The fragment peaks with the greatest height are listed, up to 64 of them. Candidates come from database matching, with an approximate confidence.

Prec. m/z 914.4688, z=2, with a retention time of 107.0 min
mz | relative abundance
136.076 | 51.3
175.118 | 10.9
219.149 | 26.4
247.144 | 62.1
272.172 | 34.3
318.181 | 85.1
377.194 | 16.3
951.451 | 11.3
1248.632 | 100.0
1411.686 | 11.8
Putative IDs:
1. VFAVYPSLTGSITDAMR (highly likely, 90%)
PTMs: none
Formula: C82H130N20O25S
Error: -0.3 ppm
Matched intensity: 92%
Neutral mass: 1826.923 Da
Order taken from the database: V1-F2, P6-L8, T9-D14, A15-M16
Marked peaks:
175.118 y1 +R
377.194 y3 +AM
951.451 y9
1248.632 y12 +PSL
1411.686 y13 +Y
247.144 b2 +VF
318.181 b3 +A
219.149 a2
136.076 Y immonium

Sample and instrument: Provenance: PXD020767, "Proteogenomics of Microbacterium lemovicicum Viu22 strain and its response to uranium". Material from Microbacterium sp. LEw-1055 was analysed. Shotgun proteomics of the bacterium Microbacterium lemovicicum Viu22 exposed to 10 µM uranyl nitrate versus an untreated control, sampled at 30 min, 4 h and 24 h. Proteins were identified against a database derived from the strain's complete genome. The sample: strain: Viu22. Proteins were digested with trypsin. Source instrument: Q Exactive HF.